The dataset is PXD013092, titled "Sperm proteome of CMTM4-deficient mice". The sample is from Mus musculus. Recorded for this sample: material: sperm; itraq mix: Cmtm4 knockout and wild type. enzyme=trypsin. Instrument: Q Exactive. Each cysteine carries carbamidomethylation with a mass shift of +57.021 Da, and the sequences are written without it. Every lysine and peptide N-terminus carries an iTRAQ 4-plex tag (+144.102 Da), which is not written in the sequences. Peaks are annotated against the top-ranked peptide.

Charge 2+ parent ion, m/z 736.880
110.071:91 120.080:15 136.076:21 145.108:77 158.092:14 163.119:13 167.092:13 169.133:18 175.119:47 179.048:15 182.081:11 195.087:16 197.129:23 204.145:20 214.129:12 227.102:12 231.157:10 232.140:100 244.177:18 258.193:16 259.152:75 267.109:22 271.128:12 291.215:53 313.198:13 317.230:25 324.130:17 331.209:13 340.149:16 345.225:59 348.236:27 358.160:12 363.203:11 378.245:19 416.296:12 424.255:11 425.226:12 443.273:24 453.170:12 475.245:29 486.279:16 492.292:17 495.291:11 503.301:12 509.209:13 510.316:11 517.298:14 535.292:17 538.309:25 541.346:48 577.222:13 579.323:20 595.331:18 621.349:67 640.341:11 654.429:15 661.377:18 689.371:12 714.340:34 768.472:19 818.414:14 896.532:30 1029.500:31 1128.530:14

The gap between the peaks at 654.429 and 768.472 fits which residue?
The residue matching the gap of 114.043 is asparagine (N), residue mass 114.043.

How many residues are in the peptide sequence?
12 residues long.

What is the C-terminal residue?
Tyrosine, written Y.

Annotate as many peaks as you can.
mz,ion
182.08,y1 +Y
577.22,y4 +HEE
1128.53,y10
232.14,b1 +S
345.23,b2 +I
541.35,b4 +PV
654.43,b5 +I
768.47,b6 +N
896.53,b8 +AG
517.30,b9++ +H
204.15,a1
317.23,a2
324.13,internal GHE
424.26,internal PVIN
453.17,internal GHEE
495.29,internal PVINA
110.07,imm H
136.08,imm Y
145.11,whole tag

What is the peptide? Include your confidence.
SIPVINAGHEEY
Certainty: confident